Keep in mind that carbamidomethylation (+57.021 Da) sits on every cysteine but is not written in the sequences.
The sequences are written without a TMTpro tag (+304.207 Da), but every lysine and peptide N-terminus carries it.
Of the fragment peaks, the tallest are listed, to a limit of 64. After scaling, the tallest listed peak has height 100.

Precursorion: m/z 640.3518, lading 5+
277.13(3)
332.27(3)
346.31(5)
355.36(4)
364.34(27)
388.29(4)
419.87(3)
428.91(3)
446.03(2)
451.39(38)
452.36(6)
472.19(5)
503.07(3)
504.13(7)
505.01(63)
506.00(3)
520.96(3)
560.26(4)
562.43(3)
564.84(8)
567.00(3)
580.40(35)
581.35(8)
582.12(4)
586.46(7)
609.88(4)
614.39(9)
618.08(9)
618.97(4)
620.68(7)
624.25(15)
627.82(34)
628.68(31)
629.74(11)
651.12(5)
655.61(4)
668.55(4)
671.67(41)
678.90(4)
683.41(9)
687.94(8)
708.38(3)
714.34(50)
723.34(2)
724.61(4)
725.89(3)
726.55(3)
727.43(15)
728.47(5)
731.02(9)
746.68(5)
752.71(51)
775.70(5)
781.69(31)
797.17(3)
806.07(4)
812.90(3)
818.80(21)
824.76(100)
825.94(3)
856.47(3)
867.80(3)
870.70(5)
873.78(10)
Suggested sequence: SLAKPETDKEQDSEM[Oxidation]EK (confidence 0.99)
Modifications: oxidation on M15; Chemical formula: C112[13C]28H233N25[15N]8O47S; Calculated mass: 3196.7280 Da; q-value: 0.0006; Protein's organism: Homo sapiens; Observed mass: 3196.723 Da
Peaks accounted for: a1 or y3^2+ = 364.34; y1 = 451.39; y1 isotope = 452.36; b4^2+ = 505.01; y2 = 580.40; y2 isotope = 581.35; b6^2+ = 618.08; b10^3+ = 671.67; b11^3+ = 714.34; y3 = 727.43; y3 isotope = 728.47; y13^3+ = 731.02; b12^3+ = 752.71; b13^3+ = 781.69; b14^3+ = 824.76; y4 = 856.47; b15^3+ = 873.78

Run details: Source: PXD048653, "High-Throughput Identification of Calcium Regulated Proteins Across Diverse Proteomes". Sample origin: Homo sapiens. Sample conditions: strain: HEK293T; material: cell lysate, soluble fraction after heating; treatment: thermal gradient 42-62 °C (PISA); fraction: 3. The sample was digested using trypsin. The fragmentation method was CID, and the measurements were made on Orbitrap Eclipse. Fragment tolerance: 0.5 m/z.